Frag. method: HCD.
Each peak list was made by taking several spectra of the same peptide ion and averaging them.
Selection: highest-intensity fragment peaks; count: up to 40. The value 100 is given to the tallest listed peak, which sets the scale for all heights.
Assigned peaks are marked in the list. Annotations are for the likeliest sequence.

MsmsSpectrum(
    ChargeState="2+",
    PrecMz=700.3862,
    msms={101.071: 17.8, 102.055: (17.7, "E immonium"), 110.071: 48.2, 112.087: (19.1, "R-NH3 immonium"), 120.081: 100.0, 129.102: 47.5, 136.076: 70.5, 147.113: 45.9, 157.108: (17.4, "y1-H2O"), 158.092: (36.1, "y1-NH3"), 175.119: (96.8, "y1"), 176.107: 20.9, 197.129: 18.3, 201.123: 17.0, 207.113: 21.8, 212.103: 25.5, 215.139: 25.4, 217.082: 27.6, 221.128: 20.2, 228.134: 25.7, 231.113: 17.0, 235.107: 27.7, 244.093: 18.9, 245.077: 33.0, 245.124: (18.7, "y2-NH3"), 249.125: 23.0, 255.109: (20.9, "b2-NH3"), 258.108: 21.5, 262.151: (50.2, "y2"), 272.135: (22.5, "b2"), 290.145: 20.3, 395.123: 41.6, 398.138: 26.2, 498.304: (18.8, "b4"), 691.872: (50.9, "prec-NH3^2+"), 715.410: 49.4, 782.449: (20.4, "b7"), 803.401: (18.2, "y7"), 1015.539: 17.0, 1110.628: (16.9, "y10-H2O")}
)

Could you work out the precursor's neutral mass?
Mass (neutral) 1398.758 Da, computed as (m/z − 1.00728) × 2.

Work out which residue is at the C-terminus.
R, that is, arginine.

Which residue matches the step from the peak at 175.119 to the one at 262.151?
Between the peaks lies a gap of 87.032, matching serine (S), for which the residue mass is 87.032.

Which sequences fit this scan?
RDILVNALNESR, 0.99

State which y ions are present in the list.
y1, y2 and y7.